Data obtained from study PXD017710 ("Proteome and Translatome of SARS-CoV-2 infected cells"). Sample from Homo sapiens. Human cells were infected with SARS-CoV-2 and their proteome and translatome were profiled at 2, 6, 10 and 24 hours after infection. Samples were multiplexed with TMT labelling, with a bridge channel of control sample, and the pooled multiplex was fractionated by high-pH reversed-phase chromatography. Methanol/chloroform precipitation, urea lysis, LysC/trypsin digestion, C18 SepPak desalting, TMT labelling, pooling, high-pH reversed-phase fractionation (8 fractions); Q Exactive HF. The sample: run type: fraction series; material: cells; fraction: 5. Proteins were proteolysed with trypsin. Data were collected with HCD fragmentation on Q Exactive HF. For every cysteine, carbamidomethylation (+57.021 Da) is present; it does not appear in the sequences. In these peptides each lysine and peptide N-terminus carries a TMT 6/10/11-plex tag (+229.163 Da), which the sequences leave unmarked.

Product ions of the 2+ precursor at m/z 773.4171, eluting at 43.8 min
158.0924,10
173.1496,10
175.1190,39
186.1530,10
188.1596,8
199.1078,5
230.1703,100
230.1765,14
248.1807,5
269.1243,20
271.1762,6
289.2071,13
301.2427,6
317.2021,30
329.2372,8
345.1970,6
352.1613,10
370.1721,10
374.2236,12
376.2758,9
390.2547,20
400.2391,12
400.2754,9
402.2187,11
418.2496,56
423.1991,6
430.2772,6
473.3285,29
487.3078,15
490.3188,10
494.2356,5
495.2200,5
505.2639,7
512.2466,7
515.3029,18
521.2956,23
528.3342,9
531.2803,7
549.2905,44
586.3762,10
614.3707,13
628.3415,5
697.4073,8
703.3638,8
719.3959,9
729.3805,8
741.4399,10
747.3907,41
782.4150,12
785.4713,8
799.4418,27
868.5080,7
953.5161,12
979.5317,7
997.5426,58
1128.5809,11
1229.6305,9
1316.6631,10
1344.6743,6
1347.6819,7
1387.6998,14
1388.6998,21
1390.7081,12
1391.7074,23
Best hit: STMPTPGNTAALR
Chance of being right: 99%
PTMs: only the fixed ones
Error: +0.8 ppm
Matched intensity: 60%
Cleavages seen: 6 of 12
Protein's organism: Homo sapiens
Observed mass: 1544.820 Da
Fragment matches: {"158.09": "y1-NH3", "175.12": "y1", "199.11": "int. PT", "230.17": "whole tag", "269.12": "int. PGN", "271.18": "y2-NH3", "289.21": "a1", "317.20": "b1", "370.17": "int. TPGN", "390.25": "a2", "400.24": "b2-H2O", "418.25": "b2", "430.28": "y4", "512.25": "int. PGNTAA", "521.30": "a3", "531.28": "b3-H2O", "549.29": "b3", "719.40": "a5", "729.38": "b5-H2O", "747.39": "b5", "782.42": "y8-NH3", "799.44": "y8", "979.53": "y10-H2O", "997.54": "y10", "1128.58": "y11", "1229.63": "y12"}